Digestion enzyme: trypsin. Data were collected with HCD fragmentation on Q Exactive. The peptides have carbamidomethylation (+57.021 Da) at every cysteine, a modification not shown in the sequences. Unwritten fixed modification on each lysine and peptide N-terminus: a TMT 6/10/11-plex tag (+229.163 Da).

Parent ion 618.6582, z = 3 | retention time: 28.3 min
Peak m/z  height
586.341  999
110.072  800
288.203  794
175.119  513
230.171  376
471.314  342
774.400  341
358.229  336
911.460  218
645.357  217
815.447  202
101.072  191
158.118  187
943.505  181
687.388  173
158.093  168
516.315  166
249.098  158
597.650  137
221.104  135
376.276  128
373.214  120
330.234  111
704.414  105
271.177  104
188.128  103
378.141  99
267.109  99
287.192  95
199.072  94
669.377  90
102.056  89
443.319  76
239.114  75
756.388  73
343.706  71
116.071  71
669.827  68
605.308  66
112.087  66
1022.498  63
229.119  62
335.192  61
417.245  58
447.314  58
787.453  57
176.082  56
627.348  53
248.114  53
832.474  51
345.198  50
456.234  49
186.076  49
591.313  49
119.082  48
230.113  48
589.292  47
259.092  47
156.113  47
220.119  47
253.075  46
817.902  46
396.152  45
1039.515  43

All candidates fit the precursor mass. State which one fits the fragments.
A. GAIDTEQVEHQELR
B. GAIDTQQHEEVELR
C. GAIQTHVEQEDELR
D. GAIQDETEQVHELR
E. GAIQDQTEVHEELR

B.

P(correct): 99%
Assigned peaks: {"101.07": "imm Q", "102.06": "imm E", "110.07": "imm H", "112.09": "imm R-NH3", "158.09": "y1-NH3", "175.12": "y1", "229.12": "ID internal", "230.11": "TQ internal", "230.17": "intact tag", "239.11": "HE-CO internal", "249.10": "HE-H2O internal", "259.09": "EE internal", "267.11": "HE internal", "271.18": "y2-NH3", "287.19": "b1", "288.20": "y2", "330.23": "a2", "358.23": "b2", "378.14": "HEE-H2O internal", "396.15": "HEE internal", "417.25": "y3", "443.32": "a3", "456.23": "y7^2", "471.31": "b3", "516.32": "y4", "586.34": "b4", "605.31": "b9^2", "627.35": "y5-H2O", "645.36": "y5", "669.38": "b5-H2O", "669.83": "b10^2", "687.39": "b5", "756.39": "y6-H2O", "774.40": "y6", "787.45": "a6", "815.45": "b6", "911.46": "y7", "943.51": "b7", "1022.50": "y8-NH3", "1039.52": "y8"}